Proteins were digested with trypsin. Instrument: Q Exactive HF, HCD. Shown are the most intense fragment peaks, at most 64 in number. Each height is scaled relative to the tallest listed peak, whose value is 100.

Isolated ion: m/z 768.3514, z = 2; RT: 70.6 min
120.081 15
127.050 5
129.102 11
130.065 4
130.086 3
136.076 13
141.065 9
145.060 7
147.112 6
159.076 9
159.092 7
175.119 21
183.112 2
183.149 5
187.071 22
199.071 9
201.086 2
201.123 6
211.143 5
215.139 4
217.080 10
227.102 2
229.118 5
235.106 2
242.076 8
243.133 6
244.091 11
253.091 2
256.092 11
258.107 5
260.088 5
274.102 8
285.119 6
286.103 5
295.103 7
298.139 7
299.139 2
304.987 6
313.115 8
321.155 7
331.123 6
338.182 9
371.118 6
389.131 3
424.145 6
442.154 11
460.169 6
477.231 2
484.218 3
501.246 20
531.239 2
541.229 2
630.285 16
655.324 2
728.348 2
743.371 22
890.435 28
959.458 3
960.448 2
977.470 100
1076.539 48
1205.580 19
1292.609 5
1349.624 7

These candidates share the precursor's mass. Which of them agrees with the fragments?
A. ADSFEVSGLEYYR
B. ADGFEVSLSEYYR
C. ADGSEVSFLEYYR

Choice C (ADGSEVSFLEYYR). The matched b and y ions number 8 for A, 8 for B and 15 for C.

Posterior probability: 0.99
Assignments: [(175.119, "y1"), (338.182, "y2"), (501.246, "y3"), (630.285, "y4"), (743.371, "y5"), (890.435, "y6"), (977.470, "y7"), (1076.539, "y8"), (1205.580, "y9"), (1292.609, "y10"), (1349.624, "y11"), (187.071, "b2"), (244.091, "b3"), (331.123, "b4"), (460.169, "b5"), (321.155, "y2-NH3"), (484.218, "y3-NH3"), (959.458, "y7-H2O"), (960.448, "y7-NH3"), (313.115, "b4-H2O"), (442.154, "b5-H2O"), (541.229, "b6-H2O"), (159.076, "a2"), (127.050, "int(GS-H2O)"), (145.060, "int(GS)"), (199.071, "int(SE-H2O)"), (201.123, "int(EV-CO)"), (215.139, "int(LE-CO)"), (217.080, "int(SE)"), (229.118, "int(EV)"), (235.106, "int(SF)"), (242.076, "int(DGS-H2O)"), (243.133, "int(LE)"), (256.092, "int(GSE-H2O)"), (260.088, "int(DGS)"), (274.102, "int(GSE)"), (389.131, "int(DGSE)"), (477.231, "int(SFLE)"), (120.081, "F immonium"), (136.076, "Y immonium")]